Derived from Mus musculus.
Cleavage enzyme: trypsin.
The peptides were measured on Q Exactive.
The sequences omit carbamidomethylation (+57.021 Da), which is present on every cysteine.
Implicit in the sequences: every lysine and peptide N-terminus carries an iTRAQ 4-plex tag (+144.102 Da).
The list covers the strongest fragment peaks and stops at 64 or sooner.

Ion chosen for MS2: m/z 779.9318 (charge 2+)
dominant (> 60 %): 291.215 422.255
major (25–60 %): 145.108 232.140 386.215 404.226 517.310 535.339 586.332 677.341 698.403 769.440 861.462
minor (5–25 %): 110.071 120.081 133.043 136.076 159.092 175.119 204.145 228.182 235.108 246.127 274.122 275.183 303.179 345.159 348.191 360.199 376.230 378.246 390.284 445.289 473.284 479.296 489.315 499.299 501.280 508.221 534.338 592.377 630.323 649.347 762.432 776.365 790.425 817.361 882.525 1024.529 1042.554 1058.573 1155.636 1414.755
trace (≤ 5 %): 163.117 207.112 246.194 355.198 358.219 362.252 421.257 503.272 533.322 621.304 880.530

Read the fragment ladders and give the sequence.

Precursor m/z = 779.9318, charge = 2+, neutral mass = 1557.849 Da.

y ions: C-terminus first, starting mass water plus a proton (19.018):
y1 291.215: +272.197 = K(+144.10)
y2 422.255: +131.040 = M
y3 535.339: +113.084 = L/I
y4 698.403: +163.064 = Y
y5 769.440: +71.037 = A
y6 882.525: +113.085 = L/I
y7 1042.554: +160.029 = C(+57.02)
y8 1155.636: +113.082 = L/I
Last y -> MH+ (whole peptide): 403.22 = possibly C(+57.02) + V, or M + Q, after taking off the terminal +144.10

Starting from a proton (1.007), the b series reads from the N-terminus:
b1 232.140: +231.133 = S with the terminal +144.10
b2 303.179: +71.039 = A
b3 404.226: +101.047 = T
b4 517.310: +113.084 = L/I
b5 677.341: +160.031 = C(+57.02)
b6 790.425: +113.084 = L/I
b7 861.462: +71.037 = A
b8 1024.529: +163.067 = Y
The last b ion falls 516.32 short of MH+ minus water, which corresponds to an unresolved gap

Result: SATLCLAYLMK, 1557.850 Da (calculated). These steps cannot tell L from I.

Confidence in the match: highly likely
Marked peaks: 133.043 (immonium C(cam)); 136.076 (immonium Y); 145.108 (tag ion); 204.145 (a1); 207.112 (internal-AY-CO); 232.140 (b1); 235.108 (internal-AY); 246.127 (internal-LC-CO); 274.122 (internal-LC); 275.183 (a2); 291.215 (y1); 303.179 (b2); 345.159 (internal-CLA); 348.191 (internal-LAY); 376.230 (a3); 386.215 (b3-H2O); 404.226 (b3); 422.255 (y2); 489.315 (a4); 499.299 (b4-H2O); 508.221 (internal-CLAY); 517.310 (b4); 535.339 (y3); 649.347 (a5); 677.341 (b5); 698.403 (y4); 762.432 (a6); 769.440 (y5); 790.425 (b6); 861.462 (b7); 882.525 (y6); 1024.529 (b8); 1042.554 (y7); 1155.636 (y8)